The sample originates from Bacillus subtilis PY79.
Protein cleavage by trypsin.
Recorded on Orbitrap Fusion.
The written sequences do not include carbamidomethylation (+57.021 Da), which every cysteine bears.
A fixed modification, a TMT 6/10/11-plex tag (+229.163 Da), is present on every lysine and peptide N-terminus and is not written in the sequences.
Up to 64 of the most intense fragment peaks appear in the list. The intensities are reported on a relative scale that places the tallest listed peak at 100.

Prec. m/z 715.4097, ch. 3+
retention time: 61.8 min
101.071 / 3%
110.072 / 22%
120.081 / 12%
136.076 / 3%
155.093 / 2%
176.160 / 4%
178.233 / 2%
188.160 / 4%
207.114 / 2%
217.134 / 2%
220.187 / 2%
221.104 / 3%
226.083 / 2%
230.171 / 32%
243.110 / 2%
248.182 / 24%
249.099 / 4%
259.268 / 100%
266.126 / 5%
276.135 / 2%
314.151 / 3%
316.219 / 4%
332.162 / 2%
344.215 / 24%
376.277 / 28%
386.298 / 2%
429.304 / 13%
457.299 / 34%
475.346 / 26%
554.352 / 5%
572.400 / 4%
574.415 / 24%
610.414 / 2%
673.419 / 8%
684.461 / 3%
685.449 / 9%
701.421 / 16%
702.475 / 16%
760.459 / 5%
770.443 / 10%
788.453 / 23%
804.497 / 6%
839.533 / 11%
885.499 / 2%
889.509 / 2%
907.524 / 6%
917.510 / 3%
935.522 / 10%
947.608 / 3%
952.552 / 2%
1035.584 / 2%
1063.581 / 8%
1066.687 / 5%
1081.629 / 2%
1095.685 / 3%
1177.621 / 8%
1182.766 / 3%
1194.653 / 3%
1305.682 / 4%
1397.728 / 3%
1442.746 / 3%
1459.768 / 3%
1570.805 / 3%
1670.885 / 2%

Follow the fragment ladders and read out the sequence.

Precursor: m/z 715.4097; charge: 3+; neutral mass: 2143.207 Da.

Here is the y series, read from the C-terminus and starting from water plus a proton (19.018):
y1 376.277: +357.259 = K(+229.16)
y2 475.346: +99.069 = V
y3 574.415: +99.069 = V
y4 702.475: +128.060 = Q
y5 839.533: +137.058 = H
y7 1081.629: +242.096 = a gap that may be N + Q (this step gives no order)
Last y ion to MH+: 1062.59 = an unread stretch

b ladder as read from the N-terminus, with a proton (1.007) as the base:
b1 344.215: +343.208 = N with the terminal +229.16
b2 457.299: +113.084 = L/I
b3 554.352: +97.053 = P
b4 701.421: +147.069 = F
b5 788.453: +87.032 = S
b6 935.522: +147.069 = F
b7 1063.581: +128.059 = Q
b8 1177.621: +114.040 = N
b9 1305.682: +128.061 = Q
b10 1442.746: +137.064 = H
b11 1570.805: +128.059 = Q
From the last b ion to the whole peptide (MH+, less water): 555.40 = an unread stretch

Matched peptide: NLPFSFQNQHQVVK. Calculated mass: 2143.194 Da. The masses do not tell L from I, so that choice is not read from the ladders.

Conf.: 90%
Explained peaks: 457.299 -> b2; 230.171 -> tag ion; 376.277 -> y1; 475.346 -> y2; 574.415 -> y3; 344.215 -> b1; 788.453 -> b5; 110.072 -> imm H; 702.475 -> y4; 701.421 -> b4; 429.304 -> a2; 120.081 -> imm F; 839.533 -> y5; 770.443 -> b5-H2O; 935.522 -> b6; 685.449 -> y4-NH3; 1063.581 -> b7; 1177.621 -> b8; 907.524 -> a6; 554.352 -> b3; 266.126 -> int(QH); 760.459 -> a5; 1305.682 -> b9; 316.219 -> a1; 917.510 -> b6-H2O; 684.461 -> y4-H2O; 1442.746 -> b10; 101.071 -> imm Q; 314.151 -> int(PFS-H2O); 1570.805 -> b11; 332.162 -> int(PFS); 1035.584 -> a7; 243.110 -> int(QN); 276.135 -> int(FQ); 1081.629 -> y7; 1670.885 -> y12-NH3